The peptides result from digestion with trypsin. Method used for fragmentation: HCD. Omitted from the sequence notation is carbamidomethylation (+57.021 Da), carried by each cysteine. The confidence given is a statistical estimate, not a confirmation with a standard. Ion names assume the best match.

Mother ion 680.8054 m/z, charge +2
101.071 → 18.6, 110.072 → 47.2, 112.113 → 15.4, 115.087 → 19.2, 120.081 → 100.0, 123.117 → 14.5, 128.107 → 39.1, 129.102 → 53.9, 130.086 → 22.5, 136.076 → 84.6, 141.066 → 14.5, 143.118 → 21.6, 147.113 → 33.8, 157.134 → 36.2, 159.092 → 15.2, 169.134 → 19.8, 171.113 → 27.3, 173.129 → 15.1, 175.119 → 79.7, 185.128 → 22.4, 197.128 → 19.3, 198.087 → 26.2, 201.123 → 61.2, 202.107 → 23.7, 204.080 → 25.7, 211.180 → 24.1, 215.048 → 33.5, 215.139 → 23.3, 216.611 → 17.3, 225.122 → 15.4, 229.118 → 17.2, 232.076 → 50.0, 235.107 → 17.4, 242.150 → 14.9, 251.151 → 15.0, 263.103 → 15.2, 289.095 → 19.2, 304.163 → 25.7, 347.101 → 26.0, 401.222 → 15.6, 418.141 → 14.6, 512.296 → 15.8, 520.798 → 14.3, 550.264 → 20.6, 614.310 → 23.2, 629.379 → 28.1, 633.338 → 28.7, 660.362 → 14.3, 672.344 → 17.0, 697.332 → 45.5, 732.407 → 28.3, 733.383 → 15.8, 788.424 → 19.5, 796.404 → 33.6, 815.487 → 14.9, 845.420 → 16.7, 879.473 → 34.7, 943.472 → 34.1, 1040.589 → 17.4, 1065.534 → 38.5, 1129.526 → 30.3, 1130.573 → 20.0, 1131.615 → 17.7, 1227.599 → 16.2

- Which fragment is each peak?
  175.12 -> y1; 550.26 -> y4; 697.33 -> y5; 796.40 -> y6; 943.47 -> y7; 1129.53 -> y9; 232.08 -> b2; 289.10 -> b3; 418.14 -> b4; 633.34 -> y5-CH4SO; 732.41 -> y6-CH4SO; 879.47 -> y7-CH4SO; 1065.53 -> y9-CH4SO; 204.08 -> a2; 347.10 -> int. CGE; 120.08 -> F immonium

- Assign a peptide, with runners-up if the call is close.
  - ACGEFVFLM[Oxidation]DR (0.99)

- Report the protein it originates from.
  von Willebrand factor A domain-containing protein 5A (Vwa5a, Q99KC8), residues 278 to 288.

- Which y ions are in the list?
  y1, y4, y5, y6, y7 and y9.